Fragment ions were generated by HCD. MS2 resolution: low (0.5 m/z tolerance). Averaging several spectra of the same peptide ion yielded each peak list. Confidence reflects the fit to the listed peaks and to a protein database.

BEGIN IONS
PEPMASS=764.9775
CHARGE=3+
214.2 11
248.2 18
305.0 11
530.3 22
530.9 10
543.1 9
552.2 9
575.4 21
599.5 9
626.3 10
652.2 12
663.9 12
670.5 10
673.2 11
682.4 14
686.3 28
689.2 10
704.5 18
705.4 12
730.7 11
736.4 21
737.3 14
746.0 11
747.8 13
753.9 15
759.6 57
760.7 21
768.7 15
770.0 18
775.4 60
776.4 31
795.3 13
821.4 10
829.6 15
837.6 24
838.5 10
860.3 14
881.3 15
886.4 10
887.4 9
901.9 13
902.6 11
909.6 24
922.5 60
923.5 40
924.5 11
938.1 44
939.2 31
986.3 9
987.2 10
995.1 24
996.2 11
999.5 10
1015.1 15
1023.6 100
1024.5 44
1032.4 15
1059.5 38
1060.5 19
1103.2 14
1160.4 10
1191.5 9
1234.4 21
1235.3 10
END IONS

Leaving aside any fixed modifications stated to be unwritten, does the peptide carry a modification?
Yes. On the peptide: carbamidomethylation on C2 and carbamidomethylation on C9.

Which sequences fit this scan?
SC[+57.0215]GNGGSHC[+57.0215]DAMHFAEELTGR [99%]

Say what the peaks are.
214.2 y2-H2O | 248.2 b2 | 552.2 b11++ | 575.4 y5 | 686.3 b13++ | 704.5 y6 | 775.4 y7 | 776.4 y7 13C | 795.3 b15++ | 837.6 y14++ | 909.6 y16++ | 922.5 y8 | 923.5 y8 13C | 938.1 y17++ | 995.1 y18++ | 1023.6 y19++ | 1032.4 b10 | 1059.5 y9 | 1060.5 y9 13C | 1234.4 b12 | 1235.3 b12 13C

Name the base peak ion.
m/z 1023.6 is due to y19++, that is, the last 19 residues (GNGGSHCDAMHFAEELTGR), charge 2+.

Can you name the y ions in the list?
y5, y6, y7, y8, y9, y14, y16, y17, y18 and y19.